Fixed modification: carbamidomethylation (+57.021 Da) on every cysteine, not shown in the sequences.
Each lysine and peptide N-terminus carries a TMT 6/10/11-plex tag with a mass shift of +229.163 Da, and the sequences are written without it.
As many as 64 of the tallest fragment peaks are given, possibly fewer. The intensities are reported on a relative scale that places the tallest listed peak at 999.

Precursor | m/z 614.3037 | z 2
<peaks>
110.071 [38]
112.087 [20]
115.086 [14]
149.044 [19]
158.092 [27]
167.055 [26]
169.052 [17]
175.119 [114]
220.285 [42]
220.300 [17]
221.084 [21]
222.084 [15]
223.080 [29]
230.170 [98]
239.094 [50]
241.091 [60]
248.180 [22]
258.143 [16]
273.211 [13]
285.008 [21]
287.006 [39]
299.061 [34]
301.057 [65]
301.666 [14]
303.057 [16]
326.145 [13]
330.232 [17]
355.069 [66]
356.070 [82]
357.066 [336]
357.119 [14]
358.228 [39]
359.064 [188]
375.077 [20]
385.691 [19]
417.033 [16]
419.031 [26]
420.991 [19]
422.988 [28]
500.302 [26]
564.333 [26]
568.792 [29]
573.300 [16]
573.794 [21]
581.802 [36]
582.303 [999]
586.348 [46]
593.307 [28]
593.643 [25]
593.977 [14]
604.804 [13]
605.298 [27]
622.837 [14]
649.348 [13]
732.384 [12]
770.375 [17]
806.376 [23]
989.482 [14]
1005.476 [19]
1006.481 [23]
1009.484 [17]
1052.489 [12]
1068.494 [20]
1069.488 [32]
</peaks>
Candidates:
#1 QSFGM[Oxidation]AGER [fairly high]
Mods: oxidation on M5
Calculated monoisotopic mass: 1226.5917 Da
Error: +1.0 ppm
Intensity explained: 44%
Backbone bonds with an ion: 3 of 8
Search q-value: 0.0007
Protein's organism: Oceanidesulfovibrio marinus
Neutral mass: 1226.593 Da
Order taken from the database: S2-G4, M5-E8
Ion assignments: 112.09 is immonium R-NH3, 158.09 is y1-NH3, 175.12 is y1, 230.17 is cleaved tag, 330.23 is a1, 358.23 is b1, 564.33 is a3, 582.30 is p-CH4SO++, 605.30 is p-H2O++, 649.35 is b4, 732.38 is b5-CH4SO, 806.38 is y8-CH4SO

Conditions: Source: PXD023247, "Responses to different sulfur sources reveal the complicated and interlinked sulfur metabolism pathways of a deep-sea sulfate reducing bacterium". The sample material stems from Oceanidesulfovibrio marinus. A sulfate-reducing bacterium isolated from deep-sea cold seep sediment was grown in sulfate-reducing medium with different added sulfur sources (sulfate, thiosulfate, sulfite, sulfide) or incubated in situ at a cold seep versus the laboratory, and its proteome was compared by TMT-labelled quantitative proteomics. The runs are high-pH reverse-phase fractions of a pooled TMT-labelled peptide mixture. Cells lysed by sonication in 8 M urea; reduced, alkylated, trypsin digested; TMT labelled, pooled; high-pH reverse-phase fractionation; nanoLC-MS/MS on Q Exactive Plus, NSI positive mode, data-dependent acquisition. Conditions of this sample: run type: fraction series; strain: CS1; material: cells. Proteins were cut into peptides with trypsin. Acquired on Q Exactive Plus with HCD.